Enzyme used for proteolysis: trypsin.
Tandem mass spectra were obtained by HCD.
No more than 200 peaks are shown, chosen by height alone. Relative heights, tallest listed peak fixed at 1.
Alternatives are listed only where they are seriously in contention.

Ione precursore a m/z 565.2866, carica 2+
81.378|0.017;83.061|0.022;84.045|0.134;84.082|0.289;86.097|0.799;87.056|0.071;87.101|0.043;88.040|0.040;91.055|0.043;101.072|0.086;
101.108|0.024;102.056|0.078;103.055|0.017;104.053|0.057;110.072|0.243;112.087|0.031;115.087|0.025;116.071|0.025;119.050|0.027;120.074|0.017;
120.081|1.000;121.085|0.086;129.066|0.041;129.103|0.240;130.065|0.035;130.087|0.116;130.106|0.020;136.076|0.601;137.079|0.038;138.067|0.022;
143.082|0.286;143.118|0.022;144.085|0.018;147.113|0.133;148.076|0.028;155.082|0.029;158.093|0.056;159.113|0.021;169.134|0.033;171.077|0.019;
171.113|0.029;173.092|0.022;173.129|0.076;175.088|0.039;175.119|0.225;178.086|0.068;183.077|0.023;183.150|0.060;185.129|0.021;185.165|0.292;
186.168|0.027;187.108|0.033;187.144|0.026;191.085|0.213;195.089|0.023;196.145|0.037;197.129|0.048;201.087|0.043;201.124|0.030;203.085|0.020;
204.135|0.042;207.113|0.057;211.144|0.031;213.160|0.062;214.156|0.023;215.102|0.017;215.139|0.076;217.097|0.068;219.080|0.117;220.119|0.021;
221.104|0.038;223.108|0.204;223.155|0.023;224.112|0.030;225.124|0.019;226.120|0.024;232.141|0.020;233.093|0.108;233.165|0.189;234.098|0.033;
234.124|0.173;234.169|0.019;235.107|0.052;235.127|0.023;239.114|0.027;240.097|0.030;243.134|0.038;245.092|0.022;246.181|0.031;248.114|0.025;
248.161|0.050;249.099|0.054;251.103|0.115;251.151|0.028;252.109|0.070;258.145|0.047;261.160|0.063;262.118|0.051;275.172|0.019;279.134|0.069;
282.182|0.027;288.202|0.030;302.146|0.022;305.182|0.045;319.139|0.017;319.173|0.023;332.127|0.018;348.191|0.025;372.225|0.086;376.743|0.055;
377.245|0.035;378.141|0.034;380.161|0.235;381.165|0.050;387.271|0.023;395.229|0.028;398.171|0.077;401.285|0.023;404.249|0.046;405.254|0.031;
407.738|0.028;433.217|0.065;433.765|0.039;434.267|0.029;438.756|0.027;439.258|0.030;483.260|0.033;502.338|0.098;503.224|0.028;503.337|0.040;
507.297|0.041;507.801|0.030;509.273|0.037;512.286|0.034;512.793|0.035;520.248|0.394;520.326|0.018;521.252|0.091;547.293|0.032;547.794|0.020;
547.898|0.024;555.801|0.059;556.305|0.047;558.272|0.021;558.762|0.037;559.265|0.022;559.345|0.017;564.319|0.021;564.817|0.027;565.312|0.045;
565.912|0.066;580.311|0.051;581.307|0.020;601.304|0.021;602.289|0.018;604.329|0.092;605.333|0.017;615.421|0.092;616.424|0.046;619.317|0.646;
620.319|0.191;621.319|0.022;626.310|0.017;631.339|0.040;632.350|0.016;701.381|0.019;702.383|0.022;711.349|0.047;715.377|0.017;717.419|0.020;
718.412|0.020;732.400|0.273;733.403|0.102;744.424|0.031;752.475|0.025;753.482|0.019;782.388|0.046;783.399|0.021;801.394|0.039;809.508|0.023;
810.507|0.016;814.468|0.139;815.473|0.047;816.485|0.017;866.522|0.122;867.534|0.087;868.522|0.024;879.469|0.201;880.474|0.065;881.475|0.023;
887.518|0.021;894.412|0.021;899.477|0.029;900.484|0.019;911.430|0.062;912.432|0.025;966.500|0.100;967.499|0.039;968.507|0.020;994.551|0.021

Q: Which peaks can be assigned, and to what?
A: 175.119 = y1; 232.141 = y2; 319.173 = y3; 433.217 = y4; 520.248 = y5; 619.317 = y6; 732.400 = y7; 879.469 = y8; 966.500 = y9; 251.103 = b2; 398.171 = b3; 158.093 = y1-17; 302.146 = y3-17; 503.224 = y5-17; 601.304 = y6-18; 602.289 = y6-17; 715.377 = y7-17; 233.093 = b2-18; 380.161 = b3-18; 223.108 = a2; 159.113 = internal VS-28; 185.165 = internal IV-28; 187.108 = internal VS; 207.113 = internal SF-28; 213.160 = internal IV; 217.097 = internal SF-18; 233.165 = internal FI-28; 235.107 = internal SF; 261.160 = internal FI; 348.191 = internal SFI; 86.097 = imm(L/I); 87.056 = imm(N); 112.087 = imm(R-17); 120.081 = imm(F); 136.076 = imm(Y); 87.101 = imm(L/I) M+1; 121.085 = imm(F) M+1; 137.079 = imm(Y) M+1; 186.168 = internal IV-28 M+1; 224.112 = a2 M+1; 234.098 = b2-18 M+1; 234.169 = internal FI-28 M+1; 381.165 = b3-18 M+1; 521.252 = y5 M+1; 620.319 = y6 M+1; 621.319 = y6 M+2; 733.403 = y7 M+1; 880.474 = y8 M+1; 881.475 = y8 M+2; 967.499 = y9 M+1; 968.507 = y9 M+2

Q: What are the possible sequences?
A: YSFIVSNSGR
How sure: almost certain
Lower-ranked matches: none close

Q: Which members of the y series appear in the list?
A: y1, y2, y3, y4, y5, y6, y7, y8 and y9.

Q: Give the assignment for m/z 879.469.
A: The ion y8 gives the peak at m/z 879.469; it corresponds to the last 8 residues (FIVSNSGR), charge 1+.

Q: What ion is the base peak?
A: The ion imm(F) gives the peak at m/z 120.081; it corresponds to the immonium ion of phenylalanine.